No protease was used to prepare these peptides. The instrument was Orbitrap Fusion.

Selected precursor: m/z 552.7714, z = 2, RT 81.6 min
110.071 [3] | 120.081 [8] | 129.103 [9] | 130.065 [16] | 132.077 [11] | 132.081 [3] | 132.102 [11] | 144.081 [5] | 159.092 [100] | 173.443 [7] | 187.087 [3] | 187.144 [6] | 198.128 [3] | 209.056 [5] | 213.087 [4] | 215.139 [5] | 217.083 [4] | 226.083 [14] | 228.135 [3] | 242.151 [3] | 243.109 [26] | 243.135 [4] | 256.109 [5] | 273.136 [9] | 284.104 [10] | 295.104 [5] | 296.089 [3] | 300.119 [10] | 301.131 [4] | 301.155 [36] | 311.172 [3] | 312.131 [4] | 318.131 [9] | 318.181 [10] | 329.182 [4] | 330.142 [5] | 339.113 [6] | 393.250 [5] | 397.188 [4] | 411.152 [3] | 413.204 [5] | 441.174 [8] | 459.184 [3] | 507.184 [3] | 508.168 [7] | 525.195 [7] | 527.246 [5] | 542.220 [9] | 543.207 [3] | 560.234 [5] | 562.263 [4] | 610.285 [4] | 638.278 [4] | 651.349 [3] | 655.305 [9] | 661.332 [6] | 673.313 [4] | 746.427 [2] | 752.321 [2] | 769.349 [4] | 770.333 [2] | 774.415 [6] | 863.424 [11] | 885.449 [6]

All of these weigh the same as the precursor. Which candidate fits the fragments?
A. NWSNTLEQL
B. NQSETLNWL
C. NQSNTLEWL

Option B.

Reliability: 99%
Fragment ions: 132.102 y1, 318.181 y2, 243.109 b2, 330.142 b3, 459.184 b4, 560.234 b5, 673.313 b6, 226.083 b2-NH3, 312.131 b3-H2O, 441.174 b4-H2O, 542.220 b5-H2O, 543.207 b5-NH3, 655.305 b6-H2O, 769.349 b7-H2O, 770.333 b7-NH3, 187.144 int TL-CO, 215.139 int TL, 217.083 int SE, 228.135 int LN, 273.136 int NW-CO, 300.119 int SET-H2O, 301.131 int NW, 311.172 int TLN-H2O, 318.131 int SET, 329.182 int TLN, 159.092 imm(W)